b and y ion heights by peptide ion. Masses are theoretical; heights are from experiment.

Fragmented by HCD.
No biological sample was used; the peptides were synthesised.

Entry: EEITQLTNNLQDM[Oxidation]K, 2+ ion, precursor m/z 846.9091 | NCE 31
147.113,11.7 <y1>
259.092,100.0 <b2>
294.148,31.3 <y2>
372.177,23.7 <b3>
409.175,31.3 <y3>
473.224,14.7 <b4>
537.234,25.8 <y4>
601.283,10.2 <b5>
650.318,15.6 <y5>
661.324,3.5 <y11(2+)>
714.367,4.6 <b6>
764.361,17.1 <y6>
815.415,3.6 <b7>
878.404,22.3 <y7>
979.451,66.3 <y8>
1092.535,43.3 <y9>
1156.584,6.1 <b10>
1220.594,9.7 <y10>
1321.642,31.7 <y11>

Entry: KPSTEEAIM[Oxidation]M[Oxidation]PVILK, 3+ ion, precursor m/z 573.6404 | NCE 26
147.113,18.2 <y1>
187.144,1.6 <y3(2+)>
226.155,3.3 <b2>
260.197,18.0 <y2>
285.205,4.5 <y5(2+)>
313.187,1.7 <b3>
336.664,4.2 <b6(2+)>
358.722,4.4 <y6(2+)>
372.182,10.6 <b7(2+)>
373.281,11.1 <y3>
414.235,1.0 <b4>
428.724,3.2 <b8(2+)>
432.240,49.1 <y7(2+)>
472.349,1.2 <y4>
488.782,21.4 <y8(2+)>
502.242,21.1 <b9(2+)>
524.301,4.5 <y9(2+)>
543.277,5.9 <b5>
569.402,52.7 <y5>
575.760,11.4 <b10(2+)>
624.286,1.1 <b11(2+)>
672.320,20.9 <b6>
673.820,6.9 <b12(2+)>
703.867,0.9 <y12(2+)>
716.438,42.5 <y6>
730.362,7.0 <b13(2+)>
743.357,100.0 <b7>
786.904,1.0 <b14(2+)>
795.909,3.2 <y14(2+)>
856.441,39.4 <b8>
863.473,60.8 <y7>
976.557,5.5 <y8>
1003.477,6.3 <b9>
1047.594,1.3 <y9>
1150.512,2.5 <b10>

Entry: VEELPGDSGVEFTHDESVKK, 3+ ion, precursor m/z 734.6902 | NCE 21
147.113,0.3 <y1>
229.118,18.4 <b2>
275.208,0.3 <y2>
358.161,21.4 <b3>
461.308,0.2 <y4>
471.245,15.8 <b4>
472.246,3.7 <y8(2+)>
545.780,0.2 <y9(2+)>
568.298,0.6 <b5>
590.351,0.4 <y5>
610.301,0.2 <y10(2+)>
688.346,0.4 <y12(2+)>
705.378,0.1 <y6>
731.862,1.8 <y13(2+)>
789.376,0.6 <y14(2+)>
817.886,2.6 <y15(2+)>
827.378,0.1 <b8>
842.437,0.1 <y7>
866.413,100.0 <y16(2+)>
922.955,9.3 <y17(2+)>
943.484,0.2 <y8>
964.431,0.1 <b18(2+)>
987.476,23.6 <y18(2+)>
1028.479,0.2 <b19(2+)>
1051.997,2.3 <y19(2+)>
1090.553,0.3 <y9>
1219.595,0.2 <y10>

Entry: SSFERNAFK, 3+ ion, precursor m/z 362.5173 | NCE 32
147.113,100.0 <y1>
175.071,22.7 <b2>
183.113,2.2 <y3(2+)>
240.134,6.9 <y4(2+)>
294.181,18.8 <y2>
318.185,6.9 <y5(2+)>
365.218,2.9 <y3>
382.706,13.1 <y6(2+)>
456.240,20.6 <y7(2+)>
479.261,2.4 <y4>
499.756,11.2 <y8(2+)>
635.362,5.6 <y5>
764.405,13.3 <y6>
792.363,0.7 <b7>
911.473,1.0 <y7>

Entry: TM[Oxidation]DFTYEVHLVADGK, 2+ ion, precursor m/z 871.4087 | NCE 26
147.113,7.2 <y1>
204.134,83.0 <y2>
249.090,56.1 <b2>
319.161,34.3 <y3>
364.117,79.9 <b3>
390.198,90.2 <y4>
489.267,55.9 <y5>
511.186,30.6 <b4>
602.351,37.6 <y6>
612.233,18.5 <b5>
616.320,4.2 <y11(2+)>
627.279,3.8 <b10(2+)>
676.813,1.8 <b11(2+)>
689.854,22.8 <y12(2+)>
739.410,77.5 <y7>
747.367,32.5 <y13(2+)>
769.845,3.5 <b13(2+)>
775.297,6.9 <b6>
820.885,17.4 <y14(2+)>
838.478,55.3 <y8>
904.339,8.9 <b7>
967.521,61.5 <y9>
1003.408,9.1 <b8>
1130.584,97.8 <y10>
1140.467,23.4 <b9>
1231.632,100.0 <y11>
1253.551,23.2 <b10>
1352.619,35.0 <b11>
1378.700,31.8 <y12>
1423.656,8.0 <b12>
1493.727,76.3 <y13>
1538.683,31.0 <b13>

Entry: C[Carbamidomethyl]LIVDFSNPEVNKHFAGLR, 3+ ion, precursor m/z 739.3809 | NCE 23
175.119,1.8 <y1>
274.122,57.5 <b2>
387.206,40.9 <b3>
416.262,0.7 <y4>
486.274,9.5 <b4>
563.330,1.1 <y5>
601.301,4.8 <b5>
634.349,9.3 <y11(2+)>
691.370,7.3 <y12(2+)>
700.389,4.5 <y6>
734.886,16.4 <y13(2+)>
748.370,1.1 <b6>
808.421,22.8 <y14(2+)>
865.934,60.8 <y15(2+)>
915.468,100.0 <y16(2+)>
942.527,2.3 <y8>
949.445,0.8 <b8>
972.010,77.0 <y17(2+)>
1028.552,1.3 <y18(2+)>
1046.498,1.2 <b9>
1267.691,2.4 <y11>

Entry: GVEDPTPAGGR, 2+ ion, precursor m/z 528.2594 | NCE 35
157.097,35.9 <b2>
175.119,13.6 <y1>
229.130,9.3 <y5(2+)>
286.140,7.8 <b3>
328.180,8.3 <y7(2+)>
401.167,7.0 <b4>
457.252,45.2 <y5>
558.299,9.5 <y6>
599.267,6.0 <b6>
655.352,100.0 <y7>
770.379,21.2 <y8>
881.400,8.4 <b10>
899.422,20.5 <y9>

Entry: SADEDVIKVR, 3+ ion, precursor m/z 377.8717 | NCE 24
159.076,16.1 <b2>
175.119,4.0 <y1>
258.187,0.7 <y4(2+)>
274.103,0.8 <b3>
274.187,4.7 <y2>
307.721,3.8 <y5(2+)>
365.235,10.0 <y6(2+)>
402.282,14.3 <y3>
429.756,15.2 <y7(2+)>
487.269,100.0 <y8(2+)>
515.366,22.4 <y4>
518.173,0.7 <b5>
522.788,31.7 <y9(2+)>
614.435,8.7 <y5>
617.241,0.3 <b6>
729.462,14.8 <y6>
858.504,2.3 <y7>

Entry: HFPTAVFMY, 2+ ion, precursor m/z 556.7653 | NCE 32
182.081,84.5 <y1>
285.135,39.5 <b2>
313.122,25.7 <y2>
327.174,2.5 <b6(2+)>
460.190,1.3 <y3>
483.235,3.6 <b4>
554.272,29.3 <b5>
653.341,100.0 <b6>
800.409,72.0 <b7>

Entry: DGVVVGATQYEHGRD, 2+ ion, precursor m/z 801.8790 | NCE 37
173.056,9.3 <b2>
272.124,100.0 <b3>
347.167,11.9 <y3>
371.193,29.5 <b4>
470.261,2.6 <b5>
484.226,22.7 <y4>
503.223,2.9 <y8(2+)>
567.252,3.2 <y10(2+)>
613.269,9.8 <y5>
616.786,8.1 <y11(2+)>
776.332,12.7 <y6>
904.391,10.7 <y7>
1005.438,19.8 <y8>
1076.476,10.6 <y9>
1133.497,71.4 <y10>
1232.565,38.8 <y11>
1331.634,11.6 <y12>